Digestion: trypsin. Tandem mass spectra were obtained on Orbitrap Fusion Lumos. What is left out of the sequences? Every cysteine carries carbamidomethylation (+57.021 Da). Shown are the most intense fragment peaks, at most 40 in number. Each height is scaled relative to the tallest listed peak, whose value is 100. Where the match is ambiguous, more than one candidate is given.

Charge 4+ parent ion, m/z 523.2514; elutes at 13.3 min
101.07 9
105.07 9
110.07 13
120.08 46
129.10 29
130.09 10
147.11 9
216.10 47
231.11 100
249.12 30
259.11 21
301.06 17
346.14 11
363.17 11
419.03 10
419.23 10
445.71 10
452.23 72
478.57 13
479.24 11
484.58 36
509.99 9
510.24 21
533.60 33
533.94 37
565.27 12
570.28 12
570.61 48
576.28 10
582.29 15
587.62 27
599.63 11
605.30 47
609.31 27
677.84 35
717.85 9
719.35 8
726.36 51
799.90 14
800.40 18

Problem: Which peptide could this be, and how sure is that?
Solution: EFSQFPHGQKGQHYSGQK 99%

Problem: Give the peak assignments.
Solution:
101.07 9 immonium Q
105.07 9 n/a
110.07 13 immonium H
120.08 46 immonium F
129.10 29 y(1)-H2O
130.09 10 y(1)-NH3
147.11 9 y(1)
216.10 47 int SQ
231.11 100 n/a
249.12 30 a(2)
259.11 21 b(2)-H2O
301.06 17 n/a
346.14 11 b(3)-H2O
363.17 11 int FSQ
419.03 10 n/a
419.23 10 y(4)
445.71 10 n/a
452.23 72 y(12)(3+)
478.57 13 n/a
479.24 11 n/a
484.58 36 y(13)(3+)
509.99 9 n/a
510.24 21 n/a
533.60 33 y(14)(3+)
533.94 37 y(14)(3+) isotope
565.27 12 n/a
570.28 12 n/a
570.61 48 n/a
576.28 10 y(15)(3+)
582.29 15 y(5)
587.62 27 n/a
599.63 11 n/a
605.30 47 y(16)(3+)
609.31 27 y(11)(2+)
677.84 35 y(12)(2+)
717.85 9 y(13)-NH3(2+)
719.35 8 y(6)
726.36 51 y(13)(2+)
799.90 14 y(14)(2+)
800.40 18 y(14)(2+) isotope

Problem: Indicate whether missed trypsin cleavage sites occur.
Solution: The count is 1, after K10.